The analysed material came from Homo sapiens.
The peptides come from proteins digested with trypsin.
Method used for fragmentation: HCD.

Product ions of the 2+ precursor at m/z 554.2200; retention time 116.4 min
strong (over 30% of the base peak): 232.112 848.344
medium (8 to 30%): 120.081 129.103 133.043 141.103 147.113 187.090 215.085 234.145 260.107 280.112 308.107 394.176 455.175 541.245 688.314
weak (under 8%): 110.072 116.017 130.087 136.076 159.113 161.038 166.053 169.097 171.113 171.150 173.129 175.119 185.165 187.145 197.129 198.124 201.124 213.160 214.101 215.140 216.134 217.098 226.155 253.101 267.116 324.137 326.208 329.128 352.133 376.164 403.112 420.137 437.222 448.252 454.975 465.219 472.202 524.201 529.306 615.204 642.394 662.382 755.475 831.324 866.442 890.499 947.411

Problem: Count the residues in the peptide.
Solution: Length: 8 residues.

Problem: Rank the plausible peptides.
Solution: C(cam)VC(cam)FFC(cam)SK
Match probability: 0.90
Lower-ranked matches: none found

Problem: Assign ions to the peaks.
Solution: 232.112 (a2), 848.344 (y6), 133.043 (a1), 129.103 (y1-H2O), 394.176 (y3), 541.245 (y4), 260.107 (b2), 688.314 (y5), 308.107 (int C(cam)F), 455.175 (int C(cam)FF), 120.081 (F immonium), 234.145 (y2), 147.113 (y1), 280.112 (int C(cam)F-CO), 420.137 (b3), 130.087 (y1-NH3), 216.134 (y2-H2O), 947.411 (y7), 831.324 (y6-NH3), 376.164 (y3-H2O), 615.204 (int C(cam)FFC(cam))

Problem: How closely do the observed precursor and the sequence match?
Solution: The m/z should be 554.2246 in theory, so the error is -8.4 ppm.

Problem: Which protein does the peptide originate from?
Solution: DNA-directed RNA polymerase II subunit RPB1 (POLR2A, P24928), residues 109 to 116.